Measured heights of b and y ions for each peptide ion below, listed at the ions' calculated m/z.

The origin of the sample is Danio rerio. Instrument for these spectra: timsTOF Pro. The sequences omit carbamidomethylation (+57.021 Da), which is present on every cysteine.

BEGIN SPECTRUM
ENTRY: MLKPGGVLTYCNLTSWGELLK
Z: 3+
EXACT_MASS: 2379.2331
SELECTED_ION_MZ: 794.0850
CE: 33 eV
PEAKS
373.216: 20.6 y_6(2+); 373.227: 31.0 b_3; 449.265: 100.0 b_9(2+); 467.256: 62.7 y_8(2+); 523.798: 31.7 y_9(2+);
559.345: 7.9 y_5; 584.323: 83.3 b_6; 667.833: 43.7 b_12(2+); 683.391: 37.3 b_7; 724.375: 42.1 b_13(2+);
745.424: 8.7 y_6; 792.890: 36.5 y_13(2+); 796.475: 33.3 b_8; 832.456: 23.8 y_7; 849.432: 27.0 y_14(2+);
897.523: 35.7 b_9; 933.504: 10.3 y_8; 1004.487: 36.5 b_18(2+); 1004.514: 28.6 y_18(2+); 1046.588: 7.9 y_9;
1060.586: 25.4 b_10; 1117.571: 16.7 b_20(2+); 1160.631: 7.1 y_10
END SPECTRUM

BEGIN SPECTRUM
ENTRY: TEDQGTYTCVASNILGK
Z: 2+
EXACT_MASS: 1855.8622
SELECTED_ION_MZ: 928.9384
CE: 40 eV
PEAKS
346.124: 48.1 b_3; 430.302: 30.9 y_4; 474.183: 100.0 b_4; 531.205: 25.9 b_5; 544.345: 25.9 y_5;
631.377: 38.3 y_6; 702.414: 16.1 y_7; 795.316: 64.2 b_7; 801.483: 91.4 y_8; 896.363: 49.4 b_8;
961.514: 23.5 y_9; 1062.561: 27.1 y_10; 1225.625: 61.7 y_11; 1226.499: 32.1 b_11; 1383.694: 14.8 y_13
END SPECTRUM

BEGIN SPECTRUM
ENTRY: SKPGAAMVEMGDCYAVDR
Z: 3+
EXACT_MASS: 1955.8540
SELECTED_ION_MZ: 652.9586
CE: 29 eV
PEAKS
216.134: 24.4 b_2; 290.146: 16.6 y_2; 312.161: 25.4 y_5(2+); 371.699: 24.9 b_8(2+); 389.214: 48.8 y_3;
392.176: 23.4 y_6(2+); 436.221: 12.7 b_9(2+); 441.246: 12.7 b_5; 449.690: 12.2 y_7(2+); 460.251: 100.0 y_4;
478.201: 17.6 y_8(2+); 501.741: 25.4 b_10(2+); 512.283: 15.1 b_6; 530.252: 24.9 b_11(2+); 543.721: 29.3 y_9(2+);
587.765: 27.8 b_12(2+); 608.242: 4.4 y_10(2+); 623.315: 81.0 y_5; 643.323: 29.3 b_7; 667.781: 28.3 b_13(2+);
742.392: 45.8 b_8; 758.815: 14.6 y_13(2+); 783.345: 24.4 y_6; 784.831: 27.3 b_15(2+); 871.371: 31.2 y_16(2+);
871.434: 27.3 b_9; 898.372: 35.1 y_7; 955.394: 31.7 y_8; 1002.475: 10.7 b_10; 1059.496: 11.2 b_11;
1086.434: 16.6 y_9; 1174.523: 4.9 b_12; 1215.477: 10.7 y_10
END SPECTRUM

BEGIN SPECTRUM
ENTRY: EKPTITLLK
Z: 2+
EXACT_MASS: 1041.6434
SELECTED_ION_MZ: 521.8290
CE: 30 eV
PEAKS
258.145: 4.6 b_2; 260.197: 9.0 y_2; 355.198: 10.1 b_3; 373.281: 36.9 y_3; 456.245: 7.5 b_4;
474.329: 30.7 y_4; 569.329: 10.1 b_5; 587.413: 37.1 y_5; 670.377: 5.2 b_6; 688.460: 100.0 y_6;
783.461: 10.1 b_7; 785.513: 87.4 y_7; 896.545: 4.9 b_8; 913.608: 5.7 y_8
END SPECTRUM

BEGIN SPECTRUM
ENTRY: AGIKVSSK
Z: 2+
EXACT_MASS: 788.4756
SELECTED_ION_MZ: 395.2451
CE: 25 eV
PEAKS
234.145: 27.6 y_2; 242.150: 21.5 b_3; 321.177: 100.0 y_3; 370.245: 37.4 b_4; 420.245: 75.4 y_4;
469.313: 12.9 b_5; 548.340: 37.4 y_5; 556.345: 25.1 b_6; 643.377: 6.8 b_7; 661.424: 8.6 y_6;
718.446: 24.5 y_7
END SPECTRUM

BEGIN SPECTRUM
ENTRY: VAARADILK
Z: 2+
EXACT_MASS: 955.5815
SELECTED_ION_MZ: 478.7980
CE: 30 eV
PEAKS
260.197: 4.4 y_2; 373.281: 3.5 y_3; 398.251: 4.1 b_4; 469.288: 3.1 b_5; 488.308: 0.8 y_4;
559.345: 0.8 y_5; 584.315: 100.0 b_6; 697.399: 26.8 b_7; 715.446: 3.1 y_6; 786.483: 4.4 y_7;
810.483: 14.9 b_8; 857.520: 4.5 y_8
END SPECTRUM

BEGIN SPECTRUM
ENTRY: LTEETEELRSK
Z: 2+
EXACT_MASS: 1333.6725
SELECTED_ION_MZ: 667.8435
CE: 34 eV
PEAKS
234.145: 75.0 y_2; 344.182: 51.5 b_3; 390.246: 55.9 y_3; 473.224: 61.8 b_4; 503.330: 100.0 y_4;
632.373: 41.2 y_5; 703.314: 29.4 b_6; 761.415: 32.3 y_6; 862.463: 44.1 y_7; 991.505: 29.4 y_8;
1120.548: 32.3 y_9; 1221.596: 69.1 y_10
END SPECTRUM

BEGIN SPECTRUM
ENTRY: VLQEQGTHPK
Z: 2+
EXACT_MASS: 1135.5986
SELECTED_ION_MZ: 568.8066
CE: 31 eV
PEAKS
244.166: 64.7 y_2; 341.218: 72.1 b_3; 381.224: 41.2 y_3; 470.261: 30.9 b_4; 482.272: 73.5 y_4;
539.294: 69.1 y_5; 655.341: 79.4 b_6; 667.352: 26.5 y_6; 756.389: 29.4 b_7; 796.395: 75.0 y_7;
893.448: 51.5 b_8; 924.453: 79.4 y_8; 1037.537: 100.0 y_9
END SPECTRUM